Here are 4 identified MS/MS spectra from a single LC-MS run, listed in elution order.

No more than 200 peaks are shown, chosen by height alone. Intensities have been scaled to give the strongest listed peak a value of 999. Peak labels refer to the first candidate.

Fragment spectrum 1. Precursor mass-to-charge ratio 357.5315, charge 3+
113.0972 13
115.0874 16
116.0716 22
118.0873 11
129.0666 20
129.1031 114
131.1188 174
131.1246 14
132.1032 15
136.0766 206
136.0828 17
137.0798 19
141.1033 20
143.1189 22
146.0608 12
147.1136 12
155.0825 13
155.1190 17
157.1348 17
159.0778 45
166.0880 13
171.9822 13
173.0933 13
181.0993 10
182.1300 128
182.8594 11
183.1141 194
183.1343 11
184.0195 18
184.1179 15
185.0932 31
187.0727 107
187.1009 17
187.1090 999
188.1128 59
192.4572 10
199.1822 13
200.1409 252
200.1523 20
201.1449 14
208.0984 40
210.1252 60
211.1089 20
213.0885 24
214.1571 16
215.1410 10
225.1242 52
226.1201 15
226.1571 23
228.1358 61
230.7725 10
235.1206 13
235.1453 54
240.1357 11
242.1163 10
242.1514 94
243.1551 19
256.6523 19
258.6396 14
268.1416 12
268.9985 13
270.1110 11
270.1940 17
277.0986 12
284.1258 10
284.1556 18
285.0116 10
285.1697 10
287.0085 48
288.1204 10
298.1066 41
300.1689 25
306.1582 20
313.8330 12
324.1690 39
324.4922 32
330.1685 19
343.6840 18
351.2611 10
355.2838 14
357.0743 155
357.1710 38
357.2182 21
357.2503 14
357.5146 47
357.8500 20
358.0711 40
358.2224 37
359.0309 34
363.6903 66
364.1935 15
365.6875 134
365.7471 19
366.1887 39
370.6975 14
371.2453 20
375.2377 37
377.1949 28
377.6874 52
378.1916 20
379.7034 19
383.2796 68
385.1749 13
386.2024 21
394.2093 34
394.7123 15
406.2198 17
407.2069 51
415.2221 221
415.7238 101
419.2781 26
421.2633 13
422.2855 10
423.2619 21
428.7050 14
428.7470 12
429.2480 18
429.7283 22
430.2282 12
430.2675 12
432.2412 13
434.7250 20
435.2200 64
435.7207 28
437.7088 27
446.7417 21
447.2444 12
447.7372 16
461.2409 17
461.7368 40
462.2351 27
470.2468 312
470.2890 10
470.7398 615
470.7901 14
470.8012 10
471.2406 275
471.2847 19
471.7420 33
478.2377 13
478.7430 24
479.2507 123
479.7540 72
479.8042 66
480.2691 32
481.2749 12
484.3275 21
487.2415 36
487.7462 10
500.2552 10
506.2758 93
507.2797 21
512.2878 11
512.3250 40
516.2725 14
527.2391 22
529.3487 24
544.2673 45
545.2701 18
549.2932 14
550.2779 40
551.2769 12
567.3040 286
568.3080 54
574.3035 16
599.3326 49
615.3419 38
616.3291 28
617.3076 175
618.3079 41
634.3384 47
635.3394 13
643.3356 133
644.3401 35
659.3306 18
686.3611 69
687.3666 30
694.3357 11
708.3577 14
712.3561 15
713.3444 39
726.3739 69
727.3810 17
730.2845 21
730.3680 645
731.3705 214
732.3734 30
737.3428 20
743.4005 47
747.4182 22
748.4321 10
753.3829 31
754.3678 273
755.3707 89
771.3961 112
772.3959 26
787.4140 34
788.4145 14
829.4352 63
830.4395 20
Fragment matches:
136.08  immonium Y
137.08  immonium Y 13C
187.11  y2
188.11  y2 13C
200.14  internal QV-CO
201.14  internal QV-CO 13C
214.16  a2
225.12  b2-NH3
228.14  internal QV
235.12  internal HP
242.15  b2
243.16  b2 13C
284.16  y5^2
306.16  y3-H2O
324.17  y3
365.69  y6^2
366.19  y6^2 13C
406.22  y7-H2O^2
407.21  internal YSR
415.22  y7^2
415.72  y7^2 13C
470.25  y8-H2O^2
470.74  y8-NH3^2
471.24  y8-NH3^2 13C
471.74  y8-NH3^2 13C2
479.25  y8^2
479.75  y8^2 13C
480.27  y4
481.27  y4 13C
506.28  internal VYSR
507.28  internal VYSR 13C
544.27  internal YSRH
545.27  internal YSRH 13C
549.29  y5-H2O
550.28  y5-NH3
551.28  y5-NH3 13C
567.30  y5
568.31  y5 13C
712.36  y6-H2O
713.34  y6-NH3
730.37  y6
731.37  y6 13C
732.37  y6 13C2
747.42  b6
829.44  y7
830.44  y7 13C
Possible identities:
1. IQVYSRHPA | 98%
Mods: none
Monoisotopic mass: 1069.5669 Da
Bonds covered: 7 of 8
Protein: Beta-2-microglobulin (B2M, P61769)
Measured neutral mass: 1069.573 Da

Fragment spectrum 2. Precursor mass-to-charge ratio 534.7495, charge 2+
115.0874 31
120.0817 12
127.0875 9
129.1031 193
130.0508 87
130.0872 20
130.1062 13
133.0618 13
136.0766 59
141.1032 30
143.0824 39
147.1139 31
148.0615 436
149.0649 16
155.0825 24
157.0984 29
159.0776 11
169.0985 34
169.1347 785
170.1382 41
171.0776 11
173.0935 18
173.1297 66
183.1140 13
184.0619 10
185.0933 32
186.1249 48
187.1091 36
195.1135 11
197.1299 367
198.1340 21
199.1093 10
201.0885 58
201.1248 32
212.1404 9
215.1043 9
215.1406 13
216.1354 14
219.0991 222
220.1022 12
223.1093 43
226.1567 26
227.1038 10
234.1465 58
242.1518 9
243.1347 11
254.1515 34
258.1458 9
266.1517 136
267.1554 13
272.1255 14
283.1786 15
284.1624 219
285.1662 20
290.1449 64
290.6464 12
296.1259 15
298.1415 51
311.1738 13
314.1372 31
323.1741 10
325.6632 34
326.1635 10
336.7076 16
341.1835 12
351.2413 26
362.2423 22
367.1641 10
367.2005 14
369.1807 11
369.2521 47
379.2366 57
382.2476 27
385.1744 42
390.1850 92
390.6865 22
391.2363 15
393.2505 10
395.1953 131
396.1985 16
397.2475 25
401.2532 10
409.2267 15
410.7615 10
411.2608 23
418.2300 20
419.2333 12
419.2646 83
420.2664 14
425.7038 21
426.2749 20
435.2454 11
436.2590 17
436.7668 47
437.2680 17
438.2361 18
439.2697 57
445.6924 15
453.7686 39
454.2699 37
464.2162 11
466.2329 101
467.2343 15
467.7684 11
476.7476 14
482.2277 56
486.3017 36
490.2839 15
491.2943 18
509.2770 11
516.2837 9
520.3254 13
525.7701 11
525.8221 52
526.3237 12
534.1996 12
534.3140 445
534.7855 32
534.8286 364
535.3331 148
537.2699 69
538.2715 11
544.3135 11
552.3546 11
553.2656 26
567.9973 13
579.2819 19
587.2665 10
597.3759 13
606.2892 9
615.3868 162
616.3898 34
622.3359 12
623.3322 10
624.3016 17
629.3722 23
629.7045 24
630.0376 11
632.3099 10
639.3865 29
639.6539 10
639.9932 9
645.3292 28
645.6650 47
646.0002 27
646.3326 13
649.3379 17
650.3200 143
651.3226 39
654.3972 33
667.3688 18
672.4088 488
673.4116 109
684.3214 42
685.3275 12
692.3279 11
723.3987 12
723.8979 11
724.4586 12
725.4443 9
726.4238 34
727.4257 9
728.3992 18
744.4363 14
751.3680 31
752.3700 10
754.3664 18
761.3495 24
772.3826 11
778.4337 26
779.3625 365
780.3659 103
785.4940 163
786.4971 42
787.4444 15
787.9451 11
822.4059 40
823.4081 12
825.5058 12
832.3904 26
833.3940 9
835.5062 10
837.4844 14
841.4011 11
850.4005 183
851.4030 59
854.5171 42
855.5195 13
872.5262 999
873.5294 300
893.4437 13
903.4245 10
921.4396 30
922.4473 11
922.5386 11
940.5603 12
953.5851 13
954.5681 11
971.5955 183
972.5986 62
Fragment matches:
130.05  y1-H2O
148.06  y1
149.06  y1 13C
157.10  a2
185.09  b2
201.09  y2-H2O
219.10  y2
220.10  y2 13C
266.15  internal APP
267.16  internal APP 13C
272.13  y3-H2O
296.13  b3-H2O
298.14  internal PEA
314.14  b3
367.16  b4-H2O
369.18  internal PAEA
385.17  b4
395.20  internal PEAP
396.20  internal PEAP 13C
464.22  b5-H2O
466.23  internal PPAEA
467.23  internal PPAEA 13C
482.23  b5
537.27  internal PPAEAA
538.27  internal PPAEAA 13C
579.28  b6
587.27  y6
632.31  b7-H2O
650.32  b7
651.32  b7 13C
684.32  y7
685.33  y7 13C
751.37  a8
752.37  a8 13C
761.35  b8-H2O
779.36  b8
780.37  b8 13C
822.41  a9
823.41  a9 13C
832.39  b9-H2O
833.39  b9-H2O 13C
850.40  b9
851.40  b9 13C
893.44  a10
903.42  b10-H2O
921.44  b10
922.45  b10 13C
Possible identities:
1. SPEAPPAEAAE | 98%
Mods: none
Monoisotopic mass: 1067.4771 Da
Bonds covered: 9 of 10
Protein: Myristoylated alanine-rich C-kinase substrate (MARCKS, P29966)
Measured neutral mass: 1067.484 Da

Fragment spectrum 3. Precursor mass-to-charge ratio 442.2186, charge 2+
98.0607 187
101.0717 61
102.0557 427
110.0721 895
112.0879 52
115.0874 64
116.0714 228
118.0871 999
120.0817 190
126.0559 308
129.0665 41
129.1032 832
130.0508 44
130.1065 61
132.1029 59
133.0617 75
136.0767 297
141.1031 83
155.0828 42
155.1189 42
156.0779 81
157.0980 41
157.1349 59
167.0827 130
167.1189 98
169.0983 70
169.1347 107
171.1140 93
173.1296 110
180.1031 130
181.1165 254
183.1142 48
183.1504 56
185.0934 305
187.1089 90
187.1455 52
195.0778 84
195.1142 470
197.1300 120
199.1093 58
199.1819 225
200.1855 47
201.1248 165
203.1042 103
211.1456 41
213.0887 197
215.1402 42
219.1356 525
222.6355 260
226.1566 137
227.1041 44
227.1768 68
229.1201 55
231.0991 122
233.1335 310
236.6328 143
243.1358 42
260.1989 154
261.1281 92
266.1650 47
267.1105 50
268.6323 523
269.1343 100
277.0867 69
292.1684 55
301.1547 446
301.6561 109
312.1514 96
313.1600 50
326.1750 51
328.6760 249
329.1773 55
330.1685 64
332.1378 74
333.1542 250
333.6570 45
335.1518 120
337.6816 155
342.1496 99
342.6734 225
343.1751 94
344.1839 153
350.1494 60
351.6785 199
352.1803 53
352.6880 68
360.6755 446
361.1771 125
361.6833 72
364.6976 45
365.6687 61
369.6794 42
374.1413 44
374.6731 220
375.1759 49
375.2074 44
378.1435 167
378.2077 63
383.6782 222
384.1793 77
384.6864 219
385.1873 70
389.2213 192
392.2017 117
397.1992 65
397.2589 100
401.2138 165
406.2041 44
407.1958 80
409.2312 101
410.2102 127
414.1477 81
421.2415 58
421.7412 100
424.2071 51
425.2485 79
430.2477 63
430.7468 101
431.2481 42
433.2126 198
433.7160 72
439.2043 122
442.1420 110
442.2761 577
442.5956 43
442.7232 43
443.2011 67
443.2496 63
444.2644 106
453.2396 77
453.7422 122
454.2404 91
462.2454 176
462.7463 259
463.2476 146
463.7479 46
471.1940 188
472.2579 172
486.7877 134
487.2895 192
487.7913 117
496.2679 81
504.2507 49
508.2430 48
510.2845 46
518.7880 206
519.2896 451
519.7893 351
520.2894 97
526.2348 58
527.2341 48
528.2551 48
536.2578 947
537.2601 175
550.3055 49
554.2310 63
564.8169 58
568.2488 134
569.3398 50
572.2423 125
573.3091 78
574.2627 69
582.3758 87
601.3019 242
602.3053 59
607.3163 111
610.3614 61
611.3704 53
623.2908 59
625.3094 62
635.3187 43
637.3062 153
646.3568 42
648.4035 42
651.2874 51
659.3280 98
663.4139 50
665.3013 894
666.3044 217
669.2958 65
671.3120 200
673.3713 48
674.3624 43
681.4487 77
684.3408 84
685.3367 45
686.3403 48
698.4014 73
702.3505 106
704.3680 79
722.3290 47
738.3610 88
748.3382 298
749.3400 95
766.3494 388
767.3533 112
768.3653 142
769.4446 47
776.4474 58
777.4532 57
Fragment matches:
102.06  immonium E
118.09  y1
167.12  a2
195.11  b2
201.12  y2-H2O
219.14  y2
292.17  b3
330.17  y3-H2O
342.15  internal PPM(ox)
374.14  internal PM(ox)E
389.22  b4
433.21  p-H2O^2
433.72  p-H2O^2 13C
439.20  internal PPPM(ox)
471.19  internal PPM(ox)E
472.26  b5-CH4SO
536.26  b5
537.26  b5 13C
568.25  internal PPPM(ox)E
572.24  internal PPM(ox)ET
574.26  y5-H2O
601.30  b6-CH4SO
602.31  b6-CH4SO 13C
637.31  a6
665.30  b6
666.30  b6 13C
669.30  internal PPPM(ox)ET
671.31  y6-H2O
702.35  b7-CH4SO
748.34  b7-H2O
749.34  b7-H2O 13C
766.35  b7
767.35  b7 13C
768.37  y7-H2O
Possible identities:
1. PPPPM(ox)ETV | 90%
Mods: oxidation on M5
Monoisotopic mass: 882.4157 Da
Bonds covered: 6 of 7
Protein: Importin subunit alpha-4 (KPNA3, O00505)
Measured neutral mass: 882.423 Da

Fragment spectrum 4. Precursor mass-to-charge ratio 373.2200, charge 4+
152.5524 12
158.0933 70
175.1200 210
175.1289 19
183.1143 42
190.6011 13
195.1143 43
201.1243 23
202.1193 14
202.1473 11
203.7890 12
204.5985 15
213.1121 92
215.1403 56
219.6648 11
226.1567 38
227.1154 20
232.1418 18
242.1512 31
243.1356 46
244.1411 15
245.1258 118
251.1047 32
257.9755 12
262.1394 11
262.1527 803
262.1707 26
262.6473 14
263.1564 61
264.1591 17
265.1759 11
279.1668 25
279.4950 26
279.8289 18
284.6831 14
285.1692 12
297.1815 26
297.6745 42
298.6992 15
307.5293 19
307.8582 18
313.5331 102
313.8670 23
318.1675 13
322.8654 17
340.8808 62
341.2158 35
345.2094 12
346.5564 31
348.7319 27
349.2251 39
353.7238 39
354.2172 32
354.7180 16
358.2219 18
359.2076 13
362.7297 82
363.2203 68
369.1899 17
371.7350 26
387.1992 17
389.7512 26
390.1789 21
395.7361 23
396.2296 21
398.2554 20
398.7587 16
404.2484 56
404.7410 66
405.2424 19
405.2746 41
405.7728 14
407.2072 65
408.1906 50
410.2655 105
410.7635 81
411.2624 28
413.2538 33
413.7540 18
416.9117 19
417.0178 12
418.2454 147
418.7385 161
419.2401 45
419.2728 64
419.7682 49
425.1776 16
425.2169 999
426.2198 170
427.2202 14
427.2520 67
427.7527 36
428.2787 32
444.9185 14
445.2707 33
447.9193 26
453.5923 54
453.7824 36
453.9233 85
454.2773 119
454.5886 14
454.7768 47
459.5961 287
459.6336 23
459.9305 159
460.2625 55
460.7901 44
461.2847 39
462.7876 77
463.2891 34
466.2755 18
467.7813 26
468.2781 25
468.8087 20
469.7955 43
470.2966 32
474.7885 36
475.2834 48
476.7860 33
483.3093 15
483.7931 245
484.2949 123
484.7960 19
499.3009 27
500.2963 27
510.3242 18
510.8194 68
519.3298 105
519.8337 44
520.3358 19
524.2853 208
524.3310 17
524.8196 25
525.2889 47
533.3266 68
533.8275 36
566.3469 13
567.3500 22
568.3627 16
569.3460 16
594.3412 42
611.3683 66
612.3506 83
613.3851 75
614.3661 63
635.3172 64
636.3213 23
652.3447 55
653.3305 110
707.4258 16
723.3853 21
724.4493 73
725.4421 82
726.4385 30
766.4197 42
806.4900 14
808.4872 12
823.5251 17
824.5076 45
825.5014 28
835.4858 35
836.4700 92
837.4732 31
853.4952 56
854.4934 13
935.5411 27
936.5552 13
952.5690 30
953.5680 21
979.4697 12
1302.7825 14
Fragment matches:
204.60  y3-NH3^2
213.11  y3^2
251.10  y2-H2O
262.65  y4^2
407.21  y3-H2O
408.19  y3-NH3
418.25  b8-H2O^2
418.74  b8-NH3^2
419.24  internal VRY
425.22  y3
426.22  y3 13C
427.22  y3 13C2
427.25  b8^2
427.75  b8^2 13C
454.28  y12^3
474.79  b9-H2O^2
475.28  b9-NH3^2
483.79  b9^2
484.29  b9^2 13C
484.80  b9^2 13C2
524.29  y4
524.82  b10-NH3^2
525.29  y4 13C
533.33  b10^2
533.83  b10^2 13C
569.35  b5
825.50  a8
835.49  b8-H2O
836.47  b8-NH3
837.47  b8-NH3 13C
853.50  b8
854.49  b8 13C
Possible identities:
1. EARVLQGVLVRYS | 90%
Mods: none
Monoisotopic mass: 1488.8413 Da
Bonds covered: 5 of 12
Protein: Polycystin-1 (PKD1, P98161)
Measured neutral mass: 1488.851 Da

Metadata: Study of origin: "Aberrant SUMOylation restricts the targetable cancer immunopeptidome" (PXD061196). This one is from Homo sapiens. No protease was used to prepare these peptides. Spectra from Q Exactive, fragmentation method HCD.